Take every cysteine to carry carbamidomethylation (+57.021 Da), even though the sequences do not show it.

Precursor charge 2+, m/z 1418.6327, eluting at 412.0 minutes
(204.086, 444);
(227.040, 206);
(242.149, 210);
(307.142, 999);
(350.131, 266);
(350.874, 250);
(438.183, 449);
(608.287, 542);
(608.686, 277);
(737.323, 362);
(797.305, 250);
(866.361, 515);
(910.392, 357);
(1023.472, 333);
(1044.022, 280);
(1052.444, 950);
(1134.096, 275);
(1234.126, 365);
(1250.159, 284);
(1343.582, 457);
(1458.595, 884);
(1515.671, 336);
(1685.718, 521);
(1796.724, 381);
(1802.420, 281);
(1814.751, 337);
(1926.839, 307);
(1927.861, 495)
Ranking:
  FGDGEYQLLQNIDYQWEEGLMCK | 99%
Modified residues: only the fixed ones; Calculated mass: 2835.2520 Da; Intensity explained: 67%; Bonds covered: 12 of 22; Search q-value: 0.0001; Protein: Uncharacterized protein (TRIADDRAFT_62559, B3SE59); Location: 123-145; Precursor neutral mass: 2835.251 Da
Identified fragments: [(307.14, "y2"), (438.18, "y3"), (608.29, "y5"), (737.32, "y6"), (866.36, "y7"), (1052.44, "y8"), (1343.58, "y10"), (1458.60, "y11"), (1685.72, "y13"), (1926.84, "y15"), (797.31, "b7"), (910.39, "b8"), (1023.47, "b9"), (1796.72, "y14-NH3"), (242.15, "int(QL)"), (350.13, "int(GEY)")]

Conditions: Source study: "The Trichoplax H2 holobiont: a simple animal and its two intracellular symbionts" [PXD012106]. The sample is from Trichoplax sp. H2. Metaproteomics of whole Trichoplax H2 animals hosting two intracellular bacterial symbionts. Pooled samples of 10 or 30 individuals were analysed to characterise symbiont physiology. No experimental contrast between conditions is designed. Recorded for this sample: material: whole animals. Digestion was done with trypsin. Peptides were fragmented with HCD and the spectra were recorded on Q Exactive.